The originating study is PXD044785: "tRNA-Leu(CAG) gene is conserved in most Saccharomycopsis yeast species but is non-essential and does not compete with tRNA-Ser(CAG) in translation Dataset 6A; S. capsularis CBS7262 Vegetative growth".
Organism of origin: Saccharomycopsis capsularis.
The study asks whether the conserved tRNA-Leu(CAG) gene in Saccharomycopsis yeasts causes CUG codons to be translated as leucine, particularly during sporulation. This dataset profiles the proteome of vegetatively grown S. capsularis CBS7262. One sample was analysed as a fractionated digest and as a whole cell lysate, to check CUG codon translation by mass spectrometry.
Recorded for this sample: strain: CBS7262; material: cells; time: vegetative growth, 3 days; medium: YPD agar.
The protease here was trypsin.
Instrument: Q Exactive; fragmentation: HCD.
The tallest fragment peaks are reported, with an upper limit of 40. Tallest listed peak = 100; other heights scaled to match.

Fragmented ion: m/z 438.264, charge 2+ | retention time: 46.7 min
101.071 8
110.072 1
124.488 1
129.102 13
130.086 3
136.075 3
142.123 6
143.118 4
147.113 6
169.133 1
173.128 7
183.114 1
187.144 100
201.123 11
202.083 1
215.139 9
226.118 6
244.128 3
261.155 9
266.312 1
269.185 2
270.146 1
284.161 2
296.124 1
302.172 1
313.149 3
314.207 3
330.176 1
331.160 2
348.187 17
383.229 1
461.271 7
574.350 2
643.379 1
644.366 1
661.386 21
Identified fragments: 129.102 (y(1)-18), 130.086 (y(1)-17), 147.113 (y(1)), 173.128 (int IS-28), 183.114 (int IS-18), 187.144 (a(2)), 201.123 (int IS), 202.083 (int SN), 215.139 (b(2)), 244.128 (y(2)-17), 261.155 (y(2)), 284.161 (b(3)-18), 302.172 (b(3)), 314.207 (int ISL), 330.176 (y(3)-18), 331.160 (y(3)-17), 348.187 (y(3)), 461.271 (y(4)), 574.350 (y(5)), 643.379 (y(6)-18), 644.366 (y(6)-17), 661.386 (y(6))
Assignment: TISLISNK (confident, 99%)
PTMs: none; Chemical formula: C38H70N10O13; Monoisotopic mass: 874.5124 Da; Order not shown by the fragments: T1-I2